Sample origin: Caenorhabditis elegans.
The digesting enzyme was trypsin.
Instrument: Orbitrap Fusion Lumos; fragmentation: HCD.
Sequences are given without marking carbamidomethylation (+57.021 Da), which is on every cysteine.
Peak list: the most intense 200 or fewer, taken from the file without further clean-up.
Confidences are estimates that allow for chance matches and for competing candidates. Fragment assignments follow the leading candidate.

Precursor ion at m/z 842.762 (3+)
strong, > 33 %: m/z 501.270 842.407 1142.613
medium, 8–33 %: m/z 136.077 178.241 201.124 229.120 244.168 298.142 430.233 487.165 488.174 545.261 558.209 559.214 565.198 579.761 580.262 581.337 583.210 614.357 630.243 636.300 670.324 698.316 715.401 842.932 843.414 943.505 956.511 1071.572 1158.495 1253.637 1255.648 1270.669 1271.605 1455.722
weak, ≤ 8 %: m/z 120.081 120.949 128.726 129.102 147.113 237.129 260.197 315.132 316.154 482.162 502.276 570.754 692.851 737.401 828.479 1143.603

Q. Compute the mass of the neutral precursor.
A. With 1.00728 as the proton mass, (m/z − 1.00728) × 3 = 2525.264 Da.

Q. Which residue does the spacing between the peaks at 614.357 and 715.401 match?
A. A residue mass of 101.048, that of threonine (T), matches the observed gap of 101.044.

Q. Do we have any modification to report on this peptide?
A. No.

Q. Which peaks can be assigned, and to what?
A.
147.113,y1 +K
501.270,y4 +PQE
614.357,y5 +L
715.401,y6 +T
828.479,y7 +L
943.505,y8 +D
1071.572,y9 +Q
1142.613,y10 +A
698.316,b6
1158.495,b10
579.761,b10^2+
1271.605,b11 +I
636.300,b11^2+
692.851,b12^2+ +L
1455.722,b13 +A
129.102,y1-18
570.754,b10-18^2+
670.324,a6
201.124,int DL-28
229.120,int DL
315.132,int AQD
120.081,Imm-F
502.276,y4 iso1
580.262,b10^2+ iso1

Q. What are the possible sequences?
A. KTDSEHPFSEILAQDLTLPQEK
How sure: almost certain

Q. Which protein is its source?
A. Reticulon-like protein (ret-1, G5EDI2), residues 3169 to 3190.

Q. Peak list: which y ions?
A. y1, y4, y5, y6, y7, y8, y9 and y10.

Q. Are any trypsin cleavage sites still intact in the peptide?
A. The number of missed sites is 1: after K1.

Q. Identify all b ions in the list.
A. b6, b10, b11, b12 and b13.